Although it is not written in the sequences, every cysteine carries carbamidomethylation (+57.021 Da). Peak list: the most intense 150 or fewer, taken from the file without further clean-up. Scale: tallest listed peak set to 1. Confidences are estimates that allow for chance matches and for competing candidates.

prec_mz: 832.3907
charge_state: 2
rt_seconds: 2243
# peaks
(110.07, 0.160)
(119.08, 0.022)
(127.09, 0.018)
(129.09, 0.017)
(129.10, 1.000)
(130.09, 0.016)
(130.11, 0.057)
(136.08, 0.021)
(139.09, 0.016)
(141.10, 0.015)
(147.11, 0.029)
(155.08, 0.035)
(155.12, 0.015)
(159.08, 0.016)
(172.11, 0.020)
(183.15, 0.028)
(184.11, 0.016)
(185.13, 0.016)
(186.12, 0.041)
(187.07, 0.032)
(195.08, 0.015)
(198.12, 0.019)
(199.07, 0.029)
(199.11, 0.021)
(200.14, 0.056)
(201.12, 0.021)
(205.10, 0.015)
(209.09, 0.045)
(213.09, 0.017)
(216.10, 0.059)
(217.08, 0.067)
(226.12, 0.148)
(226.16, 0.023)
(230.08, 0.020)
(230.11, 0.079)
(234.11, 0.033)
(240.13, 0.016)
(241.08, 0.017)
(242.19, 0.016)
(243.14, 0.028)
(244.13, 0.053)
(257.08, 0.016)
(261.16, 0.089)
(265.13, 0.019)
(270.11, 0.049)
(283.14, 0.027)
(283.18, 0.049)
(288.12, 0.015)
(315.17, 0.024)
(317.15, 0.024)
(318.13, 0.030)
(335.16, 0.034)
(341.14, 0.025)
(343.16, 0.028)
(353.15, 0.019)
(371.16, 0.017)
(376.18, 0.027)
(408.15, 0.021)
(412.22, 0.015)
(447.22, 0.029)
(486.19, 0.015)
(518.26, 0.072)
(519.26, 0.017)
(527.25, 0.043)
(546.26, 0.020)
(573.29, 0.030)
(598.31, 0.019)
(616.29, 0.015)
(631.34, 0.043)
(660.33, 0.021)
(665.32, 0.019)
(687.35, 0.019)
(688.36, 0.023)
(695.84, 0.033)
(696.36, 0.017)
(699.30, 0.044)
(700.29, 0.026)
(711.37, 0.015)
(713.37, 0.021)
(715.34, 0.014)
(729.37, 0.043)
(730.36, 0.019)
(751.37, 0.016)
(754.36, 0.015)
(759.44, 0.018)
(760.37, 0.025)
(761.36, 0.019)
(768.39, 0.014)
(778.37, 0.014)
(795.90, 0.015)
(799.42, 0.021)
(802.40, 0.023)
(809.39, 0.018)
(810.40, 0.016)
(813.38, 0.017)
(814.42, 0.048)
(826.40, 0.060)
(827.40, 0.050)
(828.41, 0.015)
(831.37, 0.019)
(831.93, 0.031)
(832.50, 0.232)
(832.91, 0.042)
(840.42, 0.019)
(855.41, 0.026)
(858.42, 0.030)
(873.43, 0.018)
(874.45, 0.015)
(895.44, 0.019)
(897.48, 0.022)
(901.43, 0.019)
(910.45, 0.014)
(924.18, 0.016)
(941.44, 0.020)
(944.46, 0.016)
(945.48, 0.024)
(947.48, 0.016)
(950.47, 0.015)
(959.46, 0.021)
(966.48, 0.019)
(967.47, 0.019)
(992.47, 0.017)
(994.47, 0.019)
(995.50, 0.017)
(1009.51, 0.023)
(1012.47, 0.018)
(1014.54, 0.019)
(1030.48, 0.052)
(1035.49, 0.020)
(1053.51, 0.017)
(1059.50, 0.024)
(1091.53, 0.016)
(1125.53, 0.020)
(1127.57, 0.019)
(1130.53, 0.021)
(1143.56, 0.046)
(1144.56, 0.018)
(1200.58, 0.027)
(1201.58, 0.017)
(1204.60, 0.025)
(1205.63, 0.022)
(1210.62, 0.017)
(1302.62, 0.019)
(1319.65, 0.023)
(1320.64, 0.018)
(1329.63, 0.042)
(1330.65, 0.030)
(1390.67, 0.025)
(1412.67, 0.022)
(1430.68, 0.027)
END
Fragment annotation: y2 +QS at 234.11 | y3 +T at 335.16 | b2 +LK at 242.19 | b5 +SED at 573.29 | b7 +GV at 729.37 | b8 +E at 858.42 | b10 +GD at 1030.48 | b11 +L at 1143.56 | b12 +G at 1200.58 | b13 +E at 1329.63 | b13^2 at 665.32 | b14 +T at 1430.68 | y2-18 at 216.10 | y2-17 at 217.08 | y3-18 at 317.15 | y3-17 at 318.13 | y6-18 at 616.29 | b7-18 at 711.37 | b8-18 at 840.42 | b10-18 at 1012.47 | b11-18 at 1125.53 | b14-18 at 1412.67 | b11 13C at 1144.56 | b12 13C at 1201.58
Rank 1: LKSEDGVEGDLGETQS, probability 0.99
Error: +5.1 ppm
Bonds covered: 9 of 15
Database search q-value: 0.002
Protein: Neuroblast differentiation-associated protein AHNAK (AHNAK, Q09666)
Protein positions: 133-148
Taxon: Homo sapiens
Neutral mass: 1662.767 Da

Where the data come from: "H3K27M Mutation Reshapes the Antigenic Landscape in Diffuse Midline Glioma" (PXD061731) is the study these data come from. The origin of the sample is Homo sapiens. Conditions of this sample: strain: BT245; material: cells; genotype: H3K27M knockout (mutant H3F3A allele disrupted); health: diffuse midline glioma, H3K27-altered; treatment: untreated; medium: tumour stem medium; extract: HLA class I immunoprecipitation (W6/32). The peptides were analyzed without enzymatic digestion. For these measurements the instrument was Orbitrap Exploris 480 and fragmentation was done by HCD.